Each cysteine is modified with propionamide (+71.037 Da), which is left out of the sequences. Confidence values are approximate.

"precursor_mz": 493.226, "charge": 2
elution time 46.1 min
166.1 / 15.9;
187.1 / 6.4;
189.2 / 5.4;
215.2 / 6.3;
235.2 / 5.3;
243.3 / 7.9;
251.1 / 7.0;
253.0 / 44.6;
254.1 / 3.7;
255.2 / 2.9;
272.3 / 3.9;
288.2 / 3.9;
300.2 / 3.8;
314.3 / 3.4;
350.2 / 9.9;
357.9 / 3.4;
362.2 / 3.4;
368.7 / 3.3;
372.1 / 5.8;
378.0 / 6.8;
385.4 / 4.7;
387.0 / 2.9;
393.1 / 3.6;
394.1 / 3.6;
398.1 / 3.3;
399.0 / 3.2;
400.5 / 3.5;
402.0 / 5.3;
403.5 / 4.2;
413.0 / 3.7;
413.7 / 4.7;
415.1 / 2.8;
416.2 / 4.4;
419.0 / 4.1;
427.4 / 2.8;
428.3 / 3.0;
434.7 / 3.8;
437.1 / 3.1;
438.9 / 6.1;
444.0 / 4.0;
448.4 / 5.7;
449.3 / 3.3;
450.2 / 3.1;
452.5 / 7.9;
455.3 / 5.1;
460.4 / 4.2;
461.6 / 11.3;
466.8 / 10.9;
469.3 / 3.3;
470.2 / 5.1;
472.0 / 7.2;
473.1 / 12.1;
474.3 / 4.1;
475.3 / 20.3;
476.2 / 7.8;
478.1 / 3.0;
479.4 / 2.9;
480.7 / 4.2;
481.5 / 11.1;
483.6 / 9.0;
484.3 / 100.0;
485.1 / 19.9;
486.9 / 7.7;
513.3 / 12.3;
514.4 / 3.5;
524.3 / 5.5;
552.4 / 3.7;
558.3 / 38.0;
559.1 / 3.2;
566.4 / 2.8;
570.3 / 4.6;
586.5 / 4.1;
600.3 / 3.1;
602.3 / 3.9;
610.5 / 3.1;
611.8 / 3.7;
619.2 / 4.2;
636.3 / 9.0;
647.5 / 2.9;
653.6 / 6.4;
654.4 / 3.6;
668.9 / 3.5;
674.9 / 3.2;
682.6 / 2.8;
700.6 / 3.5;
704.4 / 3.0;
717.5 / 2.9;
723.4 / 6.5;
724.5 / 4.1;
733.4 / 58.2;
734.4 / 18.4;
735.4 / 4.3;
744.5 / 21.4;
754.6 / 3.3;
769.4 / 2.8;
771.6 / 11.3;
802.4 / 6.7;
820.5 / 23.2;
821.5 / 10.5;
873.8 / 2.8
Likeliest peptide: IHVYGYSM[Oxidation]
Confidence in the match: near certain
Modifications: oxidation on M8; Molecular formula: C45H64N10O13S; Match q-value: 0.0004; Protein match: 14 kDa phosphohistidine phosphatase (PHPT1, Q9NRX4); Residues: 88-95; Precursor neutral mass: 984.437 Da; Peptide ends: one end was not made by the enzyme
Peak assignments:
- y1, 166.1
- y2, 253.0
- y3, 416.2
- y4, 473.1
- y5, 636.3
- b2, 251.1
- b3, 350.2
- b4, 513.3
- b5, 570.3
- b6, 733.4
- b7, 820.5
- y3-H2O, 398.1
- b7-H2O, 802.4
- precursor-H2O++, 484.3
- b4 isotope, 514.4
- b6 isotope, 734.4
- b7 isotope, 821.5

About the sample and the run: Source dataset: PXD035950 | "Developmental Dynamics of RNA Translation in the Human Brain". The material is from Homo sapiens. Experimental condition: material: neurons. The digestion used trypsin. The peptide ions were fragmented by CID; the mass spectrometer was LTQ Orbitrap Velos. Fragment masses are of low resolution, good to about 0.5 m/z.